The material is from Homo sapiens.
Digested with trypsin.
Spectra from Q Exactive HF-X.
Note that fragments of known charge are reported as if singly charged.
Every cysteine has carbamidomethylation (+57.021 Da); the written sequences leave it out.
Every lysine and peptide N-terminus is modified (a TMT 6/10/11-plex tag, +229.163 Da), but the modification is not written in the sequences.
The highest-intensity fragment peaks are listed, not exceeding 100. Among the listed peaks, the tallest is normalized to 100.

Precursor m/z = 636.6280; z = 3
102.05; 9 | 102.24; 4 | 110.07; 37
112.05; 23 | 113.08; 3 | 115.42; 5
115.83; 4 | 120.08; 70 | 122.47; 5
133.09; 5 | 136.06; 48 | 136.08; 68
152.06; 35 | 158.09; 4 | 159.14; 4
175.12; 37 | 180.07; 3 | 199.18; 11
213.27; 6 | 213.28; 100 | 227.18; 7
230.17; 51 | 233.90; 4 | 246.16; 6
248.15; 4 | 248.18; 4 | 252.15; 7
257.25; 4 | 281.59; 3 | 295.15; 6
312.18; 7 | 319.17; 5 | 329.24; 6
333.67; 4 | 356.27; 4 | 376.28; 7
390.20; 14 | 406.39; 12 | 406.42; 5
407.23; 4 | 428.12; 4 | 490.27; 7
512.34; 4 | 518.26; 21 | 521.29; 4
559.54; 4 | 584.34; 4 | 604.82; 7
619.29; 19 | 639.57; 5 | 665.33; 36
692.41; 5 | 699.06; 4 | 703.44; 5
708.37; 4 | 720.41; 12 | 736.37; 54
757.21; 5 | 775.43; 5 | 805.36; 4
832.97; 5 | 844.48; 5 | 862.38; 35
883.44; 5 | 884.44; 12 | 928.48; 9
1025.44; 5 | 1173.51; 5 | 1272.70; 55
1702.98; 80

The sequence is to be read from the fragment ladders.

The precursor, m/z 636.6280 with charge state 3+, has neutral mass 1906.862 Da.

Starting from water plus a proton (19.018), the y series reads from the C-terminus:
y1 175.12: +156.10 = R
y2 312.18: +137.06 = H
y 619.29: +307.11 = possibly C(+57.02) + F (order not shown)
y 805.36: +186.07 = possibly W, or A + D, or E + G (order not shown)
y 862.38: +57.02 = G
y 1025.44: +163.06 = Y
MH+ - last y ion: 882.43 = an unread stretch

b series | from N-terminus | start H+ (1.007):
b1 390.20: +389.19 = C(+57.02) with the terminal +229.16
b2 518.26: +128.06 = Q
b3 665.33: +147.07 = F
b4 736.37: +71.04 = A
b5 883.44: +147.07 = F

Result: CQFAFYG<gap 186.07><gap 307.11>HR, incomplete where a mass is shown.

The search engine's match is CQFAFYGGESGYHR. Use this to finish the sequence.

The gap of 186.07 is GE, calculated 186.064.
The gap of 307.11 is SGY, calculated 307.117.
Whole peptide: calculated 1906.862 Da, measured 1906.862.

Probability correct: 0.99
Fragment annotation:
immonium F	120.08
immonium Y	136.08
b4	736.37
cleaved tag	230.17
y1	175.12
immonium H	110.07
b3	665.33
y8	862.38
b2	518.26
y5	619.29
b1	390.20
immonium E	102.05
y2	312.18
a2	490.27
y2-NH3	295.15
b5	883.44
y9	1025.44
a4	708.37
y7	805.36
y1-NH3	158.09